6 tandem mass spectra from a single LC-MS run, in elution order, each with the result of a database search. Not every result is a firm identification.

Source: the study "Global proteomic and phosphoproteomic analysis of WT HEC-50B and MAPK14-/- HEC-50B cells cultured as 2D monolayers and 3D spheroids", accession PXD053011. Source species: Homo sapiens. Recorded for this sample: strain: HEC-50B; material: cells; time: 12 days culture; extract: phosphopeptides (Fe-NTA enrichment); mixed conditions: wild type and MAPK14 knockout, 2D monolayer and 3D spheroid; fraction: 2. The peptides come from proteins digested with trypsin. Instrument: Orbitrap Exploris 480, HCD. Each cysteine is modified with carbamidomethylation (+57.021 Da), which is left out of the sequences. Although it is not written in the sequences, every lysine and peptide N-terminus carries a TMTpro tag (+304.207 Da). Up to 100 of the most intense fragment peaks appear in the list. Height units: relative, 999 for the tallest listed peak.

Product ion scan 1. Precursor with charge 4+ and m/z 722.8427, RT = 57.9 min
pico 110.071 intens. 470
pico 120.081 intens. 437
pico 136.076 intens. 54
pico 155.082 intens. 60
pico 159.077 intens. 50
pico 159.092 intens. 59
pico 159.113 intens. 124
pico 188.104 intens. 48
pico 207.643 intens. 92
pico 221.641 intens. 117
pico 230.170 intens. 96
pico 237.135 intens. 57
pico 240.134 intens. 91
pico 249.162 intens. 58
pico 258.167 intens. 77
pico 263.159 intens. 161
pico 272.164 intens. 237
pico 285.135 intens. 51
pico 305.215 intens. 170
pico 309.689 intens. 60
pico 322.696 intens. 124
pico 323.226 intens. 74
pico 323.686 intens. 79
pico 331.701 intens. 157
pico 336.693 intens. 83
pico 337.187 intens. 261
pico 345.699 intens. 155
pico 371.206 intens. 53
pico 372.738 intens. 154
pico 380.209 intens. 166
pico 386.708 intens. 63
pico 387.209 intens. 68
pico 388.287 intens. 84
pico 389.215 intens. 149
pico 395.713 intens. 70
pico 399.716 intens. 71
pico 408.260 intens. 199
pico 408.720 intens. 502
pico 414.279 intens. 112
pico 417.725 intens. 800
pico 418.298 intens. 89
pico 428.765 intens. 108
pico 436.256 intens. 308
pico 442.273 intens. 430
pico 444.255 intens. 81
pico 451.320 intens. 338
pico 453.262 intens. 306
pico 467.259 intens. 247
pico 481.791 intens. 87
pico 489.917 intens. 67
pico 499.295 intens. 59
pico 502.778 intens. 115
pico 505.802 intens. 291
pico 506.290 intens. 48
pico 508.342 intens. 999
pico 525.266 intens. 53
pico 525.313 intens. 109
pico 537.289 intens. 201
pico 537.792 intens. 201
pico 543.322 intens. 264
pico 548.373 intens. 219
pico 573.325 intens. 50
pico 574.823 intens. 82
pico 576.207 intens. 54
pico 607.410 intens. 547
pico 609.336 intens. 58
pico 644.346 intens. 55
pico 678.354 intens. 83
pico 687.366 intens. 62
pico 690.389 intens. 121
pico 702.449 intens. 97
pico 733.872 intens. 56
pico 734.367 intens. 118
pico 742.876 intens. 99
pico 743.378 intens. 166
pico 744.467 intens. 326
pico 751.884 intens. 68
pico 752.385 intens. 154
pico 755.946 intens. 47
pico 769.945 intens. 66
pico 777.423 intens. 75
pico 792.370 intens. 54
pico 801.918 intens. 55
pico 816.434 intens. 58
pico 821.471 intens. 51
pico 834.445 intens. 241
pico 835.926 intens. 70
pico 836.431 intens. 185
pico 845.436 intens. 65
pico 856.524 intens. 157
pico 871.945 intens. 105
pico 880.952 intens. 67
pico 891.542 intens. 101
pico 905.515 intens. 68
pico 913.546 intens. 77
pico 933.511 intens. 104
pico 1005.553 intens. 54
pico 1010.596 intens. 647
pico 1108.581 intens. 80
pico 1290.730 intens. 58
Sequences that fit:
  HTFSGVAS[+79.9663]VESSS[+79.9663]GEAFHVGK (55%)
  HTFSGVAS[+79.9663]VES[+79.9663]SSGEAFHVGK (25%)
  HTFSGVAS[+79.9663]VESS[+79.9663]SGEAFHVGK (15%)
Localization is not certain.
Peak identities under the best match: 451.32: y1 +K; 508.34: y2 +G; 607.41: y3 +V; 744.47: y4 +H; 372.74: y4++; 891.54: y5 +F; 481.79: y6++ +A; 574.82: y8++ +GE; 442.27: b1 +H; 221.64: b1++; 543.32: b2 +T; 272.16: b2++; 690.39: b3 +F; 345.70: b3++; 777.42: b4 +S; 389.22: b4++; 834.45: b5 +G; 417.73: b5++; 933.51: b6 +V; 467.26: b6++; 502.78: b7++ +A; 609.34: y9-H3PO4++; 525.31: b2-H2O; 263.16: b2-H2O++; 336.69: b3-H2O++; 380.21: b4-H2O++; 816.43: b5-H2O; 408.72: b5-H2O++; 537.29: b8-H3PO4++; 414.28: a1; 905.52: a6; 237.14: internal HV; 285.14: internal FH; 110.07: immonium H; 120.08: immonium F; 305.22: cleaved tag; 537.79: b8-H3PO4++ iso1

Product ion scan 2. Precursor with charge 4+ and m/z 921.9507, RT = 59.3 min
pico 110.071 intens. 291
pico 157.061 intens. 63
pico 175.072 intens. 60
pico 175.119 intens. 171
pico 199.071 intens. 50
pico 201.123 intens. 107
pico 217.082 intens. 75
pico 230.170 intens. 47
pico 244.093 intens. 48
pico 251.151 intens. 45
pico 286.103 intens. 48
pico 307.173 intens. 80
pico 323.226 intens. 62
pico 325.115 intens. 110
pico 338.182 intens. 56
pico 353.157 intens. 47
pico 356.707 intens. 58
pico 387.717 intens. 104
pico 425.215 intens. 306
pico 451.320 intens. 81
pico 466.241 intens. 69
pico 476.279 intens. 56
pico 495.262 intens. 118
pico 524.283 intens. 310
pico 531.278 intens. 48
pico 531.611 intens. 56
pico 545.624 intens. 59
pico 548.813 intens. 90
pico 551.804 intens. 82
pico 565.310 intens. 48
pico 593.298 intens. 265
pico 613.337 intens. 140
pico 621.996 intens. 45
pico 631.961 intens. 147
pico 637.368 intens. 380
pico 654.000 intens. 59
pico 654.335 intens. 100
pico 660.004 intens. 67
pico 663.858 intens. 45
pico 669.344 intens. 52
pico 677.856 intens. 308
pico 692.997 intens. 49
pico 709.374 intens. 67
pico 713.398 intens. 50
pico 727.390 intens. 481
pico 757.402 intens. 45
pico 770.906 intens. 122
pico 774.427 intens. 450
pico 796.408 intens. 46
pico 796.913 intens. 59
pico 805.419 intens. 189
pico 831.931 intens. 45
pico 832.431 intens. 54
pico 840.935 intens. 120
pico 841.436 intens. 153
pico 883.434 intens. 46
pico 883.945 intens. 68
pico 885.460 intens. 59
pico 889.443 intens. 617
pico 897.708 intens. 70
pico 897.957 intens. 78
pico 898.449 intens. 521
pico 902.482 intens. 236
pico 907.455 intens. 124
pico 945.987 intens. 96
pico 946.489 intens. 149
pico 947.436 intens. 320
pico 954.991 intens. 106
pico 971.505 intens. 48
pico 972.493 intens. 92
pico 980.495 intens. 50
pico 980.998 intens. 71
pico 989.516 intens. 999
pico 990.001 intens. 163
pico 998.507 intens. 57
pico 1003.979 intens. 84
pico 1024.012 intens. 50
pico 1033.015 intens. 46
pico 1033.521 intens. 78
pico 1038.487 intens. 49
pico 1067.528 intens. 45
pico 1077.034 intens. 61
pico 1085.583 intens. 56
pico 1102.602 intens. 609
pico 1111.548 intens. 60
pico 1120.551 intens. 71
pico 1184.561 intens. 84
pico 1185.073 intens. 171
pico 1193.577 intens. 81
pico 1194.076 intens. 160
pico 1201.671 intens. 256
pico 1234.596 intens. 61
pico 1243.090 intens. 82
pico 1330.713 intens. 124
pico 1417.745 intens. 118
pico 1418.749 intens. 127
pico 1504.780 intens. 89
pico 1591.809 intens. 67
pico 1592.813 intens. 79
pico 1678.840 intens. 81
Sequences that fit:
  GNHVIRDEEVSS[+79.9663]ADISSSSEVISQHLVSYR (95%)
Peak identities: 175.12: y1 +R; 338.18: y2 +Y; 425.22: y3 +S; 524.28: y4 +V; 637.37: y5 +L; 774.43: y6 +H; 387.72: y6++; 902.48: y7 +Q; 989.52: y8 +S; 495.26: y8++; 1102.60: y9 +I; 551.80: y9++; 1201.67: y10 +V; 1330.71: y11 +E; 1417.75: y12 +S; 709.37: y12++; 1504.78: y13 +S; 1591.81: y14 +S; 796.41: y14++; 531.28: y14+++; 1678.84: y15 +S; 660.00: y18+++ +ADI; 476.28: b2 +GN; 613.34: b3 +H; 307.17: b3++; 356.71: b4++ +V; 548.81: b7++ +IRD; 677.86: b9++ +EE; 727.39: b10++ +V; 770.91: b11++ +S; 947.44: b14++ +S[+79.9663]AD; 631.96: b14+++; 1003.98: b15++ +I; 757.40: y6-NH3; 885.46: y7-NH3; 971.51: y8-H2O; 972.49: y8-NH3; 1085.58: y9-NH3; 980.50: y18-H2O++; 1024.01: y19-H3PO4++; 1067.53: y20-H3PO4++; 669.34: b9-NH3++; 805.42: b12-H3PO4++; 840.94: b13-H3PO4++; 898.45: b14-H3PO4++; 954.99: b15-H3PO4++; 998.51: b16-H3PO4++; 1038.49: b16-H2O++; 1193.58: b20-H3PO4++; 157.06: internal SS-H2O; 175.07: internal SS; 199.07: internal SE-H2O; 201.12: internal IS; 217.08: internal SE; 251.15: internal HL; 353.16: internal SQH; 466.24: internal ISQH; 110.07: immonium H; 531.61: y14+++ iso1; 796.91: y14++ iso1; 841.44: b13-H3PO4++ iso1; 981.00: y18-H2O++ iso1; 1194.08: b20-H3PO4++ iso1; 1418.75: y12 iso1; 1592.81: y14 iso1

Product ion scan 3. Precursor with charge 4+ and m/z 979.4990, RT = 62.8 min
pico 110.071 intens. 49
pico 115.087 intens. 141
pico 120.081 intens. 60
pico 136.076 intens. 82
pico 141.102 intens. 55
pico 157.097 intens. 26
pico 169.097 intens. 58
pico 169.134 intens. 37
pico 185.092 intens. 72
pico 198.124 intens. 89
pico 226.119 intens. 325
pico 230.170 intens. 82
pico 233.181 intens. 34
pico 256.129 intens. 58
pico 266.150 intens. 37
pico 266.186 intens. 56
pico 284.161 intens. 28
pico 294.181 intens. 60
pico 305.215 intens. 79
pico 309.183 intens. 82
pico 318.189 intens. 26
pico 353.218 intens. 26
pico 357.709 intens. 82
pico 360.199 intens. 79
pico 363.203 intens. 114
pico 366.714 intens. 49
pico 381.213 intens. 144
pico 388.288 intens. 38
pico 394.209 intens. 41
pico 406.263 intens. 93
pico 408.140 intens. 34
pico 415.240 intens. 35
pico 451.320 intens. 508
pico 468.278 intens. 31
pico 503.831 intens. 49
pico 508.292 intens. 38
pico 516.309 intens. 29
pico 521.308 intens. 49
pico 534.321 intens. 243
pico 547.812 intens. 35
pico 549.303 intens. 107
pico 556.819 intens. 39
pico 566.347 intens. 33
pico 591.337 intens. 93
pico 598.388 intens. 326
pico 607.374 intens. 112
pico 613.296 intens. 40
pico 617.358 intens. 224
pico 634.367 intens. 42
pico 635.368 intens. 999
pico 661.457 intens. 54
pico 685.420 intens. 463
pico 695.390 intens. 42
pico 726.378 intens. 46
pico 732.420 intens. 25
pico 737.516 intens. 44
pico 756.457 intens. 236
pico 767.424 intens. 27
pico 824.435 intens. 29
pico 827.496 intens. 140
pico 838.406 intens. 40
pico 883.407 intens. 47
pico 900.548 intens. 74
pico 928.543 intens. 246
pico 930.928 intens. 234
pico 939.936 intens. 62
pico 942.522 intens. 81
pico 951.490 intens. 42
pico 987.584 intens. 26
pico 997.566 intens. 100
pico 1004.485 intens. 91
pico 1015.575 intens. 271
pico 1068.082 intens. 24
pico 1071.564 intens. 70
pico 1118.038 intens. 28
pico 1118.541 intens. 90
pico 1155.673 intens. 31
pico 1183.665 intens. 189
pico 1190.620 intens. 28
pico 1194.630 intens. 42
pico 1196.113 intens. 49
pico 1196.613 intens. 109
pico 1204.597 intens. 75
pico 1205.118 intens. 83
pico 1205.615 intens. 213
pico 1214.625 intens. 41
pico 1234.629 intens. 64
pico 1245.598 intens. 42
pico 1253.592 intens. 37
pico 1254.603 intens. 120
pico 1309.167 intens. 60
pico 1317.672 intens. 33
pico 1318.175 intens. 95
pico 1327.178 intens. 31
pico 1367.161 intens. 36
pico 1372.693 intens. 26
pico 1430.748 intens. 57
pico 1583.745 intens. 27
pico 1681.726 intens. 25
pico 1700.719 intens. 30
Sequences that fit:
  TQTPPVSPAPQPTEERLPSS[+79.9663]PVYEDAASFK (75%)
  TQTPPVSPAPQPTEERLPS[+79.9663]SPVYEDAASFK (15%)
  TQTPPVSPAPQPT[+79.9663]EERLPSSPVYEDAASFK (5%)
Localization is not certain.
Peak identities under the best match: 451.32: y1 +K; 598.39: y2 +F; 685.42: y3 +S; 756.46: y4 +A; 827.50: y5 +A; 942.52: y6 +D; 1071.56: y7 +E; 1234.63: y8 +Y; 1430.75: y10 +PV; 406.26: b1 +T; 534.32: b2 +Q; 635.37: b3 +T; 732.42: b4 +P; 928.54: b6 +PV; 1015.58: b7 +S; 1183.67: b9 +PA; 1205.12: y19-H3PO4++; 1245.60: y19-NH3++; 1317.67: y21-H3PO4++; 516.31: b2-H2O; 617.36: b3-H2O; 997.57: b7-H2O; 607.37: a3; 900.55: a6; 987.58: a7; 1155.67: a9; 141.10: internal PA-CO; 157.10: internal SP-CO; 169.10: internal PA; 185.09: internal SP; 198.12: internal PQ-CO; 226.12: internal PQ; 256.13: internal SPA; 266.15: internal PAP; 284.16: internal PVS; 294.18: internal PPV; 381.21: internal PPVS; 394.21: internal PAPQ; 408.14: internal YED; 549.30: internal PPVSPA; 613.30: internal PTEER; 726.38: internal PTEERL; 120.08: immonium F; 136.08: immonium Y; 305.22: cleaved tag; 1205.62: y19-H3PO4++ iso1; 1318.18: y21-H3PO4++ iso1

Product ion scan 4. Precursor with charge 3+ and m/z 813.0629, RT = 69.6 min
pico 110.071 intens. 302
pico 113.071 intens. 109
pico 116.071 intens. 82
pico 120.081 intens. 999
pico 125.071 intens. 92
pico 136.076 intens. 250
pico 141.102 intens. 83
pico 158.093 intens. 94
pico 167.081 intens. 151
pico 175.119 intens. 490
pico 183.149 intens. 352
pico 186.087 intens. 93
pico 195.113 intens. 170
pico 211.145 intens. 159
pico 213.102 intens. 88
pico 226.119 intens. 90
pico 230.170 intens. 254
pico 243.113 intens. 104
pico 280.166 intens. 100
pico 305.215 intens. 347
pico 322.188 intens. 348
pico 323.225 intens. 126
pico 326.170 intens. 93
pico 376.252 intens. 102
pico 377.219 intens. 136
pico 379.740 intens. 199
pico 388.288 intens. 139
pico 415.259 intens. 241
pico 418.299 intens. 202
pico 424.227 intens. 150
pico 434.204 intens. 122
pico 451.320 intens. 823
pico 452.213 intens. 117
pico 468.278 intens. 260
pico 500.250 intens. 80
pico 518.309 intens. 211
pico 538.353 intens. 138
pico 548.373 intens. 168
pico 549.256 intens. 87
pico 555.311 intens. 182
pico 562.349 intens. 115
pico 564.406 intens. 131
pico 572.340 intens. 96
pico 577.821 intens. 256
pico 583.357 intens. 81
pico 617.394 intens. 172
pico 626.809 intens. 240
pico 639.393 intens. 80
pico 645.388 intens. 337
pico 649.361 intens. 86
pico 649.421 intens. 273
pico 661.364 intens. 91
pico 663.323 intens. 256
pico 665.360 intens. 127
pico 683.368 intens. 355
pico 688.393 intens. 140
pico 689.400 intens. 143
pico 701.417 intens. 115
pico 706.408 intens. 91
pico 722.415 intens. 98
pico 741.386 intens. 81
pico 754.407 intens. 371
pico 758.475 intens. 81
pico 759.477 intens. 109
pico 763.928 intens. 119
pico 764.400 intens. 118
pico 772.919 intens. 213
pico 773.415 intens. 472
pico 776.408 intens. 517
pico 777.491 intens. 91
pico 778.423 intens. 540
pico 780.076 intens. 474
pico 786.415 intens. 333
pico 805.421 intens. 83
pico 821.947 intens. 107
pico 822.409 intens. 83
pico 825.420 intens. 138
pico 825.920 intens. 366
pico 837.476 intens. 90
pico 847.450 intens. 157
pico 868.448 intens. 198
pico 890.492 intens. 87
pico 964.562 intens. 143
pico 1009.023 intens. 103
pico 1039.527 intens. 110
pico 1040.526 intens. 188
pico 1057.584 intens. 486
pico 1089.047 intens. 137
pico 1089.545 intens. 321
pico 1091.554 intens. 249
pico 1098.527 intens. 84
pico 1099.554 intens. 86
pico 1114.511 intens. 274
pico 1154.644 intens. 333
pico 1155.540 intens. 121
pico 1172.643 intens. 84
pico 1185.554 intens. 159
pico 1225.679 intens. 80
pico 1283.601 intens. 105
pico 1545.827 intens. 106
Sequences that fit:
  YSQANMDAPPLS[+79.9663]PYPFVR (90%)
Peak identities: 175.12: y1 +R; 518.31: y4 +PFV; 778.42: y6 +PY; 626.81: y10++; 468.28: b1 +Y; 555.31: b2 +S; 683.37: b3 +Q; 754.41: b4 +A; 868.45: b5 +N; 1114.51: b7 +MD; 1185.55: b8 +A; 158.09: y1-NH3; 847.45: y7-H3PO4; 424.23: y7-H3PO4++; 1057.58: y9-H3PO4; 1154.64: y10-H3PO4; 577.82: y10-H3PO4++; 1225.68: y11-H3PO4; 665.36: b3-H2O; 120.08: immonium F; 136.08: immonium Y; 305.22: cleaved tag

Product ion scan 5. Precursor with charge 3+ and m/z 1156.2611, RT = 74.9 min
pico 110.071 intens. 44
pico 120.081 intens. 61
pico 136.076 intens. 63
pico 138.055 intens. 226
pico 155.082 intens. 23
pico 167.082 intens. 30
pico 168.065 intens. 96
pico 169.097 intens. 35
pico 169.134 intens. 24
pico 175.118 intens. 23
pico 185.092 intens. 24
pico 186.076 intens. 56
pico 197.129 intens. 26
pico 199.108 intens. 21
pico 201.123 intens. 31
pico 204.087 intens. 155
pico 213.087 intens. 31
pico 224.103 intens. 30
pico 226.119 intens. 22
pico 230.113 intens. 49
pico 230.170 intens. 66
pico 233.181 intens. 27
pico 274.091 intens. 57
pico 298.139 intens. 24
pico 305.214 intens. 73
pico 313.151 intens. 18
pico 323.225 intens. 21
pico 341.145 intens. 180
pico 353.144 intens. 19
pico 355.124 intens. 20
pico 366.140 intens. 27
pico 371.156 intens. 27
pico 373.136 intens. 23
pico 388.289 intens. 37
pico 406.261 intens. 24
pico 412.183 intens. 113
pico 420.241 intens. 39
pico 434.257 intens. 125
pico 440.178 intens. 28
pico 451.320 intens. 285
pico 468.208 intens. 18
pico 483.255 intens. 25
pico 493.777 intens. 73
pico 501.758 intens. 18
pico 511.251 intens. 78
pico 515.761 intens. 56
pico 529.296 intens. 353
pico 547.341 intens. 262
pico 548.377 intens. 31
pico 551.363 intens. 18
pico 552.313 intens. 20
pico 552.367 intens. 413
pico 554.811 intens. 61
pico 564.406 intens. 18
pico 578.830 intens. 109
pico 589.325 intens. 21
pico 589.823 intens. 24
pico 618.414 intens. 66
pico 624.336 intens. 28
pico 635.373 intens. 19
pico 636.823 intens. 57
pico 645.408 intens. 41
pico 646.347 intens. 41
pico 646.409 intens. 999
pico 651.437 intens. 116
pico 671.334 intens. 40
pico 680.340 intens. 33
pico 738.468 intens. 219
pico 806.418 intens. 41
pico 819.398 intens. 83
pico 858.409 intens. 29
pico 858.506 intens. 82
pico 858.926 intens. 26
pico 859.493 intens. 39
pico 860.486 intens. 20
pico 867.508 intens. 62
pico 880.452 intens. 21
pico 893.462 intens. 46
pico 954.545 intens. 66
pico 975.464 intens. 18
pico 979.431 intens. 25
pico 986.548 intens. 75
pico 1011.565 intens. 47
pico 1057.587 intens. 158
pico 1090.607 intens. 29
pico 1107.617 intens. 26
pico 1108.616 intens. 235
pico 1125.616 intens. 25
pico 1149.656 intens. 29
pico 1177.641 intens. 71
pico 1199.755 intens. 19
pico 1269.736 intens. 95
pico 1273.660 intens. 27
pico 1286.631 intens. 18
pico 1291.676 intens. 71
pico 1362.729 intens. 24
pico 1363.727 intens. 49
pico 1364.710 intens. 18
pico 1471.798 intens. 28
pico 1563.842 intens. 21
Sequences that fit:
  ELVPDQAVISDSTFSLANS[+79.9663]PGSESVTK (90%)
Peak identities: 451.32: y1 +K; 552.37: y2 +T; 651.44: y3 +V; 738.47: y4 +S; 867.51: y5 +E; 954.55: y6 +S; 1011.57: y7 +G; 1108.62: y8 +P; 554.81: y8++; 434.26: b1 +E; 547.34: b2 +L; 646.41: b3 +V; 986.55: b6 +PDQ; 1057.59: b7 +A; 1269.74: b9 +VI; 1471.80: b11 +SD; 1090.61: y8-H2O; 1177.64: y9-H3PO4; 589.33: y9-H3PO4++; 1291.68: y10-H3PO4; 646.35: y10-H3PO4++; 1362.73: y11-H3PO4; 406.26: a1; 618.41: a3; 155.08: internal PG; 169.13: internal VP-CO; 185.09: internal PD-CO; 197.13: internal VP; 201.12: internal IS; 213.09: internal PD; 341.15: internal PDQ; 371.16: internal PGSE; 412.18: internal PDQA; 511.25: internal PDQAV; 624.34: internal PDQAVI; 120.08: immonium F; 305.21: cleaved tag; 589.82: y9-H3PO4++ iso1

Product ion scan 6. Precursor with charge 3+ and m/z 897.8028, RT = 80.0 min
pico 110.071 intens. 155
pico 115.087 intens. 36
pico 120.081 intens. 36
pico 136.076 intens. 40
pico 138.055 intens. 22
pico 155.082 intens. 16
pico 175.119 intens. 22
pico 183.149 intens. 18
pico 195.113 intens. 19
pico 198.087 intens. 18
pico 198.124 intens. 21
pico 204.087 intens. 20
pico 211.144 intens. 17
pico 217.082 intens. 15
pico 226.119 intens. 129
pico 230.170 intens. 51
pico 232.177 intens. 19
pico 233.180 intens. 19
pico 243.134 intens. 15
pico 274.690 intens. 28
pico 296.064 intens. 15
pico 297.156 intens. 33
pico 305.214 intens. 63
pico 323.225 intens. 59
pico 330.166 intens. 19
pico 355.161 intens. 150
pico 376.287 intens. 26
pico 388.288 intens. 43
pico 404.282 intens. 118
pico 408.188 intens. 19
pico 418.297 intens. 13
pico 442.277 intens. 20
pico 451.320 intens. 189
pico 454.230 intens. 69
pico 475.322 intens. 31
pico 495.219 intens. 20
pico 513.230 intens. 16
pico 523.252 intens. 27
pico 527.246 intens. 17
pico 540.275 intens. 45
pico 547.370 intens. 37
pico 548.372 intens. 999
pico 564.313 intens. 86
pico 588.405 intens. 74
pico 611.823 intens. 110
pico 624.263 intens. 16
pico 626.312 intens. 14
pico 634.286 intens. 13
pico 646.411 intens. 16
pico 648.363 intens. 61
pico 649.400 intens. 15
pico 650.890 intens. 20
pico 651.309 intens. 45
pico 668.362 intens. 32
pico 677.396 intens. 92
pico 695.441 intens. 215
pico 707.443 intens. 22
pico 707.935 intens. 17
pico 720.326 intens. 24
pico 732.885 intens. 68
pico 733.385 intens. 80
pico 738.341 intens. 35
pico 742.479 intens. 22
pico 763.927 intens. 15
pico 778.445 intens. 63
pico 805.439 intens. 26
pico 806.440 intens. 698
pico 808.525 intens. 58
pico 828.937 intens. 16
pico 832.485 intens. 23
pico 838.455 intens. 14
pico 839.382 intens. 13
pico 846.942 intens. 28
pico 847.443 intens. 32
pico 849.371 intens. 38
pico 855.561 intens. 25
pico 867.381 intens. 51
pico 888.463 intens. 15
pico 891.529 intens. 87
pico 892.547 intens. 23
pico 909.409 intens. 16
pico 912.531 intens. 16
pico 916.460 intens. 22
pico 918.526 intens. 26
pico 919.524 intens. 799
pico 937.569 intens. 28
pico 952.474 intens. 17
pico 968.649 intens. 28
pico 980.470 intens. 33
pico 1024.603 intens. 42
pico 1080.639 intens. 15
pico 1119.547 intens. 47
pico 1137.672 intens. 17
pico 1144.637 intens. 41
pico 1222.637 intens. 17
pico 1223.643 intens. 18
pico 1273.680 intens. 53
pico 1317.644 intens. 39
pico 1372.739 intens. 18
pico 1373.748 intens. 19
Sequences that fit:
  VCLEIPQEVS[+79.9663]QSELFPK (95%)
Peak identities: 451.32: y1 +K; 548.37: y2 +P; 274.69: y2++; 695.44: y3 +F; 808.53: y4 +L; 937.57: y5 +E; 1024.60: y6 +S; 404.28: b1 +V; 564.31: b2 +C; 677.40: b3 +L; 806.44: b4 +E; 919.52: b5 +I; 1144.64: b7 +PQ; 1273.68: b8 +E; 1372.74: b9 +V; 376.29: a1; 649.40: a3; 778.45: a4; 891.53: a5; 183.15: internal IP-CO; 198.12: internal PQ-CO; 211.14: internal IP; 217.08: internal SE; 226.12: internal PQ; 243.13: internal LE; 296.06: internal S[+79.9663]Q; 330.17: internal SEL; 355.16: internal PQE; 454.23: internal PQEV; 120.08: immonium F; 305.21: cleaved tag; 1373.75: b9 iso1